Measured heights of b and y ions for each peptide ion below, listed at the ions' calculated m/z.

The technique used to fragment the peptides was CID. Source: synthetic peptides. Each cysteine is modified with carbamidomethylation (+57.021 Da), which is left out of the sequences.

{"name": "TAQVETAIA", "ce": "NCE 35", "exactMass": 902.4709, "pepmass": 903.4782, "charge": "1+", "data": {"529.26": [2, "b5"], "630.31": [2, "b6"], "701.35": [32, "b7"], "814.43": [100, "b8"]}}

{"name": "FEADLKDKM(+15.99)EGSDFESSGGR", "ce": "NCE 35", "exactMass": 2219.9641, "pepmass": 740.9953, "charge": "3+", "data": {"277.12": [38, "b2"], "289.16": [5, "y3"], "348.16": [9, "b3"], "376.19": [12, "y4"], "410.20": [3, "b7²⁺"], "427.69": [3, "y8²⁺"], "463.23": [83, "y5"], "474.25": [14, "b8²⁺"], "499.71": [3, "y10²⁺"], "547.76": [10, "b9²⁺"], "564.23": [3, "y11²⁺"], "576.27": [12, "b5"], "592.27": [45, "y6"], "612.28": [22, "b10²⁺"], "637.75": [12, "y12²⁺"], "640.79": [9, "b11²⁺"], "684.31": [14, "b12²⁺"], "701.80": [29, "y13²⁺"], "704.36": [10, "b6"], "759.31": [19, "y14²⁺"], "815.36": [10, "b14²⁺"], "819.39": [19, "b7"], "823.36": [40, "y15²⁺"], "854.36": [34, "y8"], "879.90": [79, "y16²⁺"], "923.40": [7, "b16²⁺"], "937.42": [31, "y17²⁺"], "941.40": [50, "y9"], "947.48": [26, "b8"], "966.91": [3, "b17²⁺"], "972.93": [100, "y18²⁺"], "995.42": [5, "b18²⁺"], "998.42": [40, "y10"], "1023.93": [2, "b19²⁺"], "1037.46": [7, "y19²⁺"], "1094.52": [2, "b9"], "1127.46": [17, "y11"], "1274.50": [2, "y12"]}}

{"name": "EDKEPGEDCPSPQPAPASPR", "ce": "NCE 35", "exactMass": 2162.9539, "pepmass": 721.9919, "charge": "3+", "data": {"264.15": [3, "y5²⁺"], "272.17": [1, "y2"], "348.20": [8, "y7²⁺"], "359.20": [2, "y3"], "373.17": [3, "b3"], "430.24": [2, "y4"], "460.75": [34, "y9²⁺"], "502.21": [17, "b4"], "504.27": [2, "y10²⁺"], "527.29": [33, "y5"], "530.70": [2, "b9²⁺"], "552.79": [13, "y11²⁺"], "579.22": [1, "b10²⁺"], "598.33": [4, "y6"], "599.27": [3, "b5"], "622.74": [9, "b11²⁺"], "632.81": [16, "y12²⁺"], "656.29": [9, "b6"], "671.27": [2, "b12²⁺"], "690.32": [14, "y13²⁺"], "695.38": [100, "y7"], "735.30": [24, "b13²⁺"], "754.84": [1, "y14²⁺"], "783.82": [3, "b14²⁺"], "785.33": [4, "b7"], "819.34": [20, "b15²⁺"], "823.44": [8, "y8"], "831.88": [66, "y16²⁺"], "896.40": [4, "y17²⁺"], "900.36": [10, "b8"], "903.39": [4, "b17²⁺"], "920.49": [29, "y9"], "946.90": [2, "b18²⁺"], "960.45": [2, "y18²⁺"], "1007.53": [2, "y10"], "1060.39": [8, "b9"], "1104.58": [4, "y11"], "1244.47": [18, "b11"], "1469.58": [4, "b13"]}}

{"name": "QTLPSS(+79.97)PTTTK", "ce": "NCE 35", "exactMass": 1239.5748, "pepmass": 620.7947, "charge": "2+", "data": {"230.11": [5, "b2"], "248.16": [3, "y2"], "343.20": [6, "b3"], "349.21": [3, "y3"], "401.17": [3, "y7²⁺"], "440.25": [4, "b4"], "450.26": [100, "y4"], "506.24": [10, "y9²⁺"], "527.28": [43, "b5"], "547.31": [10, "y5"], "556.77": [6, "y10²⁺"], "714.31": [4, "y6"], "801.34": [4, "y7"], "892.38": [1, "b8"], "898.39": [39, "y8"], "993.43": [1, "b9"], "1011.48": [6, "y9"], "1094.48": [2, "b10"]}}

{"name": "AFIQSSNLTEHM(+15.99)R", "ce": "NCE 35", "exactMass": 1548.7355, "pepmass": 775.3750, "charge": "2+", "data": {"322.15": [12, "y2"], "332.20": [12, "b3"], "459.21": [31, "y3"], "460.26": [12, "b4"], "545.75": [6, "y9²⁺"], "547.29": [6, "b5"], "588.26": [44, "y4"], "609.78": [38, "y10²⁺"], "634.32": [38, "b6"], "666.32": [56, "y11²⁺"], "689.30": [62, "y5"], "739.86": [25, "y12²⁺"], "748.36": [6, "b7"], "802.39": [25, "y6"], "861.45": [19, "b8"], "916.43": [31, "y7"], "962.49": [6, "b9"], "1003.46": [44, "y8"], "1090.49": [100, "y9"], "1091.54": [50, "b10"], "1218.55": [38, "y10"], "1228.60": [25, "b11"], "1375.63": [12, "b12"]}}